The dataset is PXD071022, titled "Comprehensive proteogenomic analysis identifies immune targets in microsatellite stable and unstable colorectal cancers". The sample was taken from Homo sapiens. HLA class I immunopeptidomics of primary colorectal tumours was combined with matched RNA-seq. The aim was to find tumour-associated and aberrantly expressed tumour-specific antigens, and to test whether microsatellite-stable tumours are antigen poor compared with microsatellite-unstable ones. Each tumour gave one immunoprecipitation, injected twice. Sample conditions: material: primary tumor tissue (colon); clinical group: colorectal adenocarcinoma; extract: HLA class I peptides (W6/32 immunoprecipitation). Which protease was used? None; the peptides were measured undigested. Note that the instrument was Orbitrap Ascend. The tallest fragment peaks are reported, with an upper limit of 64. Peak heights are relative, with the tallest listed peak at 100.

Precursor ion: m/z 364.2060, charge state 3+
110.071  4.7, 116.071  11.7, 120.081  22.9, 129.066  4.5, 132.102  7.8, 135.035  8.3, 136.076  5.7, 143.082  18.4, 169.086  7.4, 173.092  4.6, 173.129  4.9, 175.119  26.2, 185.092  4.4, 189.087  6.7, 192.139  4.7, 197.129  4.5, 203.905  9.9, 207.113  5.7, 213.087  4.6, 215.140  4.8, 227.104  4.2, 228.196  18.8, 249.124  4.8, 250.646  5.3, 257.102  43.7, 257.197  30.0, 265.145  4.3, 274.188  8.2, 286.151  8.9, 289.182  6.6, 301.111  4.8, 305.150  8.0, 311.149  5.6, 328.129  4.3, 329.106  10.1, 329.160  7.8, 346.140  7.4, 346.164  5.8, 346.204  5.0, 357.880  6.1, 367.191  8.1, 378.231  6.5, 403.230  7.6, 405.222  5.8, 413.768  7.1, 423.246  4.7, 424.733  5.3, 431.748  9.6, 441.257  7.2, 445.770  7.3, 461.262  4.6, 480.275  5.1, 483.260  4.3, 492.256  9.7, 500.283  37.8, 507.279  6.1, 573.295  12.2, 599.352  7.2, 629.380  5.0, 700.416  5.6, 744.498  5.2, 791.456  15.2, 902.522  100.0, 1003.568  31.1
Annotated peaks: 175.119 = y(1) +R, 403.230 = y(3) +VE, 500.283 = y(4) +P, 250.646 = y(4)^2, 599.352 = y(5) +V, 378.231 = y(6)^2 +R, 902.522 = y(7) +F, 1003.568 = y(8) +T, 189.087 = b(2) +ST, 492.256 = b(4) +FR, 286.151 = y(2)-H2O, 483.260 = y(4)-NH3, 405.222 = int. TFR, 120.081 = F immonium
Peptide candidates:
#1 STFRVPVER | 99%
Elemental formula: C48H79N15O14; Monoisotopic mass: 1089.5931 Da; Share of listed intensity explained: 41%; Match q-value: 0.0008; Taxon: Homo sapiens; Measured neutral mass: 1089.596 Da; Stretches of unproven order: V7-E8